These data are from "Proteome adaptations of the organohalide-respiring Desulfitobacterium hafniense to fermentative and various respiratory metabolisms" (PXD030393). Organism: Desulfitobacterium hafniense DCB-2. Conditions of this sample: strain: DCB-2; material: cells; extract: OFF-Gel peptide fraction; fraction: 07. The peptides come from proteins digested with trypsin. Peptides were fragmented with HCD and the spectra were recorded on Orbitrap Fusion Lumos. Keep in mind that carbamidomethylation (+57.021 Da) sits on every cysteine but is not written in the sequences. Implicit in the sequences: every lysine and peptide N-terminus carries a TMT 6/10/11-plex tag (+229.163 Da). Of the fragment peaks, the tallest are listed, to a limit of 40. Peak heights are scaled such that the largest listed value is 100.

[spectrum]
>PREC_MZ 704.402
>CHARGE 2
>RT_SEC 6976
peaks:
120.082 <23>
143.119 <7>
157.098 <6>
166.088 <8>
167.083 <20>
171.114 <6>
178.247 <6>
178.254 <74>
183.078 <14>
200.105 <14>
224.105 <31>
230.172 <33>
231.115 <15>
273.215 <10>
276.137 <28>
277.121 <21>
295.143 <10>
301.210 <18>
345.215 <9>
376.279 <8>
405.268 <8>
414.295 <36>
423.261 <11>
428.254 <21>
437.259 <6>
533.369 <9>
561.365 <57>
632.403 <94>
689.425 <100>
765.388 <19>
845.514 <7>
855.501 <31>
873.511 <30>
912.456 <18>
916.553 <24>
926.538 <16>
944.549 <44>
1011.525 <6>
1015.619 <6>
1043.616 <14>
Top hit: ALFAGPSAVAQF
Assignment confidence: 0.99
PTMs: only the fixed ones
Monoisotopic mass: 1406.7761 Da
Matched intensity: 69%
Bond coverage: 9 of 11
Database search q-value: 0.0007
Protein match: TRAP transporter solute receptor, TAXI family (Dhaf_0619, B8FV39)
Location: 128-139
Observed mass: 1406.789 Da
Marked peaks:
120.082	imm F
143.119	internal AV-CO
166.088	y1
171.114	internal AV
200.105	internal AQ
230.172	whole tag
273.215	a1
276.137	y2-H2O
277.121	y2-NH3
301.210	b1
414.295	b2
533.369	a3
561.365	b3
632.403	b4
689.425	b5
845.514	a7
855.501	b7-H2O
873.511	b7
916.553	a8
926.538	b8-H2O
944.549	b8
1015.619	a9
1043.616	b9